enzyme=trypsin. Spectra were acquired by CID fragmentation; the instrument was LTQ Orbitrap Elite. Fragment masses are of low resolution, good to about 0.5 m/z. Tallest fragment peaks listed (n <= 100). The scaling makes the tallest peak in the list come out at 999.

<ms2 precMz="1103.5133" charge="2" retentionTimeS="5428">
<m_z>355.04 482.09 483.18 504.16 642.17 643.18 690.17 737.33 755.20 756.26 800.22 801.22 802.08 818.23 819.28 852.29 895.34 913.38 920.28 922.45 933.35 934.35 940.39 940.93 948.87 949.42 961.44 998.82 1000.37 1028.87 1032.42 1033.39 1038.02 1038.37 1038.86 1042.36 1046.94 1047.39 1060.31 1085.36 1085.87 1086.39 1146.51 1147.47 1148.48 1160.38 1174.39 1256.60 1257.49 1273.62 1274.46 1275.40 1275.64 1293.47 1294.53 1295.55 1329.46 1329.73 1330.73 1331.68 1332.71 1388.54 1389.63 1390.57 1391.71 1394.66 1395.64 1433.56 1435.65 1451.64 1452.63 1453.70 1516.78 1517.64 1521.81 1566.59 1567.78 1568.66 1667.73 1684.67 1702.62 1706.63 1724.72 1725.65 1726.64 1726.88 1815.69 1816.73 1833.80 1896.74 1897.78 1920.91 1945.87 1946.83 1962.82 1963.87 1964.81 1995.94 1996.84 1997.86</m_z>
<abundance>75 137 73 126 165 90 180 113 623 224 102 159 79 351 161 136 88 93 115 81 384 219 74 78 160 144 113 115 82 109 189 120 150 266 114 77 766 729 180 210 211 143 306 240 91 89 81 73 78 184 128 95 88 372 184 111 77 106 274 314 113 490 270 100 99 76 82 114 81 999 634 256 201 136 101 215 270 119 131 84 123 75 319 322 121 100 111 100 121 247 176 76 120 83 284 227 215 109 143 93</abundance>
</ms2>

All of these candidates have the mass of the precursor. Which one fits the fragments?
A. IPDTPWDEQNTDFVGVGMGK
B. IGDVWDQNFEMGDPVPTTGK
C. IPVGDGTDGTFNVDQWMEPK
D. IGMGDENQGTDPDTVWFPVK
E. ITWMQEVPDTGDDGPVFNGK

C, peptide IPVGDGTDGTFNVDQWMEPK.

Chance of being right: 0.99
Identified fragments: y(3)-H2O 355.04 | b(5) 482.09 | y(4) 504.16 | y(5) 690.17 | b(8)-H2O 737.33 | b(8) 755.20 | b(8) 13C 756.26 | y(6) 818.23 | y(6) 13C 819.28 | b(10)-H2O 895.34 | b(10) 913.38 | y(7) 933.35 | y(7) 13C 934.35 | y(17)^2+ 948.87 | y(8) 1032.42 | y(8) 13C 1033.39 | b(11)-H2O 1042.36 | y(19)^2+ 1046.94 | b(11) 1060.31 | y(9) 1146.51 | y(9) 13C 1147.47 | b(12) 1174.39 | b(13)-NH3 1256.60 | b(13) 1273.62 | b(13) 13C 1274.46 | y(10) 1293.47 | y(10) 13C 1294.53 | b(14) 1388.54 | b(14) 13C 1389.63 | y(11) 1394.66 | y(11) 13C 1395.64 | y(12)-H2O 1433.56 | y(12) 1451.64 | y(12) 13C 1452.63 | b(15) 1516.78 | b(15) 13C 1517.64 | y(13) 1566.59 | y(14) 1667.73 | b(16)-H2O 1684.67 | b(16) 1702.62 | y(15)-H2O 1706.63 | y(15) 1724.72 | y(15) 13C 1725.65 | b(17)-H2O 1815.69 | b(17) 1833.80 | y(17) 1896.74 | y(17) 13C 1897.78 | b(18) 1962.82 | b(18) 13C 1963.87 | y(18) 1995.94 | y(18) 13C 1996.84